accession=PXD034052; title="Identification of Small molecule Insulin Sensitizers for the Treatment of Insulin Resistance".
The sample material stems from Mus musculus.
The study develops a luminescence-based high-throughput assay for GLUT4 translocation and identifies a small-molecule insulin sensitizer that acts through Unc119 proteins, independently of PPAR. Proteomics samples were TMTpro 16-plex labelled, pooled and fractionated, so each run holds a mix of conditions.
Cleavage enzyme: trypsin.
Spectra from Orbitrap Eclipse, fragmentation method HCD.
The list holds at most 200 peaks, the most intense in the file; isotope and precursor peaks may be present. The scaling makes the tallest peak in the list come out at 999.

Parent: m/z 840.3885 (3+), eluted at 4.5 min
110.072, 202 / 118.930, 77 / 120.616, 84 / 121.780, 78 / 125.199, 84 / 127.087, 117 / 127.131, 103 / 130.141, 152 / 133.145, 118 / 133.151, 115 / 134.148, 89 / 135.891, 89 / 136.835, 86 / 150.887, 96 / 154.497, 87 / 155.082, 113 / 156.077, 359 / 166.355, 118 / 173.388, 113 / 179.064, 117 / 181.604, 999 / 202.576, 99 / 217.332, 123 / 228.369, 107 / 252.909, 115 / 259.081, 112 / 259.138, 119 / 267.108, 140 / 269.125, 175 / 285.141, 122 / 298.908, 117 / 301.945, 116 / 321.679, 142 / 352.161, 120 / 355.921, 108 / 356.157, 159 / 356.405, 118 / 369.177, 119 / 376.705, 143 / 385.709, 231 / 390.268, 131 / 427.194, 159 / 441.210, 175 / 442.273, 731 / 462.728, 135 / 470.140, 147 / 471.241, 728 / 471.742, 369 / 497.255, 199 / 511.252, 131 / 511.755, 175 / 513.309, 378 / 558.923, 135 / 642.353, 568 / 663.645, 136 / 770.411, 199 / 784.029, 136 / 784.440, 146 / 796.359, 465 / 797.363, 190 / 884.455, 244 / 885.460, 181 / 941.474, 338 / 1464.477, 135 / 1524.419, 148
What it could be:
1) (tmtpro)-HAEQNGPVDGQGDNPGSQAAEH | 0.90
Modified residues: a TMTpro tag on the N-terminus
Theoretical neutral mass: 2518.1394 Da
Error: +1.7 ppm
Matched intensity: 60%
Bond coverage: 10 of 21
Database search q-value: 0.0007
Organism: Mus musculus
Observed mass: 2518.144 Da
Peptide ends: one end was not made by the enzyme
Assignments: imm. H at 110.07 | GP-CO internal at 127.09 | tag reporter at 127.13 | tag reporter at 130.14 | tag reporter at 133.15 | tag reporter at 133.15 | tag reporter at 134.15 | GP internal at 155.08 | y1 at 156.08 | y2-H2O at 267.11 | y5-H2O++ at 269.13 | b3++ at 321.68 | y3 at 356.16 | GPVD internal at 369.18 | b4-H2O++ at 376.71 | b4++ at 385.71 | y4 at 427.19 | PGSQA internal at 441.21 | b1 at 442.27 | b6-NH3++ at 462.73 | b6++ at 471.24 | b6++ iso1 at 471.74 | b7-NH3++ at 511.25 | b2 at 513.31 | b3 at 642.35 | b4 at 770.41 | y8 at 796.36 | y8 iso1 at 797.36 | b5 at 884.46 | b5 iso1 at 885.46 | b6 at 941.47